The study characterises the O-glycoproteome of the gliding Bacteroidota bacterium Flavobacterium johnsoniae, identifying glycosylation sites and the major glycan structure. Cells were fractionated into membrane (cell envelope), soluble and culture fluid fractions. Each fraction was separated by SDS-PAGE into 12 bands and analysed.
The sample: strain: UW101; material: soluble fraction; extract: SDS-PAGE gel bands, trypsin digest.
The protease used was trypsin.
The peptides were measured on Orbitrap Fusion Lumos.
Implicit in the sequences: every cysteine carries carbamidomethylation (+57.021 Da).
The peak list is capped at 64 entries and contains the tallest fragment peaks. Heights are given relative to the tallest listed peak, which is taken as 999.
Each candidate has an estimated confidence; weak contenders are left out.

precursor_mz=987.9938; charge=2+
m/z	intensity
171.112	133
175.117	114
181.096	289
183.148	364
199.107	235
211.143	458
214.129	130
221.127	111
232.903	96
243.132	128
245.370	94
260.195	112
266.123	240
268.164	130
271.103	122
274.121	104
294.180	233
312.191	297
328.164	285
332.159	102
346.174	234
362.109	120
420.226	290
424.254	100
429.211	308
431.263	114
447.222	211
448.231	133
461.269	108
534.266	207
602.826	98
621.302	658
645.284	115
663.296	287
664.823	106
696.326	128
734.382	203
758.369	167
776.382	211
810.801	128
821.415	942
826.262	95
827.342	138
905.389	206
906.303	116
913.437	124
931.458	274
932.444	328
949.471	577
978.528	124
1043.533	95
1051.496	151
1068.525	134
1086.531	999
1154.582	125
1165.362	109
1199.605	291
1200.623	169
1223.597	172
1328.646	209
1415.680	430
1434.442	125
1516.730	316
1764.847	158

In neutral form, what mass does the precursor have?
Taking the proton mass 1.00728 off the m/z and then multiplying by 2 gives 1973.973 Da.

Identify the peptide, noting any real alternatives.
LPTFTSEIHQSLSNCLK
Probability: 99%

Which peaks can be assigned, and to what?
171.112 internal-PT-CO, 181.096 internal-PT-H2O, 183.148 a2+, 199.107 internal-PT, 211.143 b2+, 243.132 internal-EI, 260.195 y2+, 266.123 internal-HQ, 274.121 internal-CL, 294.180 b3-H2O+, 312.191 b3+, 328.164 internal-PTF-H2O, 346.174 internal-PTF, 362.109 internal-SNC, 420.226 y3+, 447.222 internal-PTFT, 534.266 y4+, 621.302 y5+, 663.296 internal-PTFTSE, 664.823 y11++, 734.382 y6+, 758.369 b7-H2O+, 776.382 b7+, 821.415 y7+, 931.458 y16++, 932.444 y8-NH3+, 949.471 y8+, 1068.525 y9-H2O+, 1086.531 y9+, 1154.582 b10+, 1199.605 y10+, 1223.597 b11-H2O+, 1328.646 y11+, 1415.680 y12+, 1516.730 y13+, 1764.847 y15+

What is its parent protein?
Uncharacterized protein (Fjoh_1866, A5FIS5), residues 43 to 59.

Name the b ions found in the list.
b2, b3, b7 and b10.

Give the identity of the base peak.
At m/z 1086.531 the ion is y9+, which denotes the last 9 residues (HQSLSNCLK), charge 1+.

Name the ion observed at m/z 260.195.
m/z 260.195 is y2+: the last 2 residues (LK), charge 1+.